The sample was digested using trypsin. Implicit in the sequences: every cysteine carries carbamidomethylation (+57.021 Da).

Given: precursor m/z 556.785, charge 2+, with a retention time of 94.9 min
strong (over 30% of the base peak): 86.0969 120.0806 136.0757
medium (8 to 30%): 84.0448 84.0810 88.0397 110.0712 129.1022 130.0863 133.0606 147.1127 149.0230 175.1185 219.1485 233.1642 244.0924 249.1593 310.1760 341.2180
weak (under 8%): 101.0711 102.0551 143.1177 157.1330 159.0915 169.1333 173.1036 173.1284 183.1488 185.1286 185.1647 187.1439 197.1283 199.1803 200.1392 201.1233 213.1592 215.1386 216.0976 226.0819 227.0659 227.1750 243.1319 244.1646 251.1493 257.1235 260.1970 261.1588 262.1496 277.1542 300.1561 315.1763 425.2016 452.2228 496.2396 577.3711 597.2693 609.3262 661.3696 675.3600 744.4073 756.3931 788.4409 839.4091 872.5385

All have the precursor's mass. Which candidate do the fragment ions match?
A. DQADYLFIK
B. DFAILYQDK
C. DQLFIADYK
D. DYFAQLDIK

Choice C (DQLFIADYK). In terms of matched b and y ions, the counts are 3 for A, 1 for B, 7 for C and 2 for D.

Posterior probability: 99%
Matched peaks:
86.10	immonium L/I
136.08	immonium Y
120.08	immonium F
129.10	y1-H2O
84.08	immonium K-NH3
244.09	b2
147.11	y1
310.18	y2
130.09	y1-NH3
84.04	immonium Q-NH3
88.04	a1
233.16	internal LF-CO
496.24	y4
261.16	internal LF
227.07	b2-NH3
101.07	immonium Q
756.39	y6
185.13	internal IA
300.16	internal IAD
157.13	internal IA-CO
425.20	y3
609.33	y5
226.08	b2-H2O
216.10	a2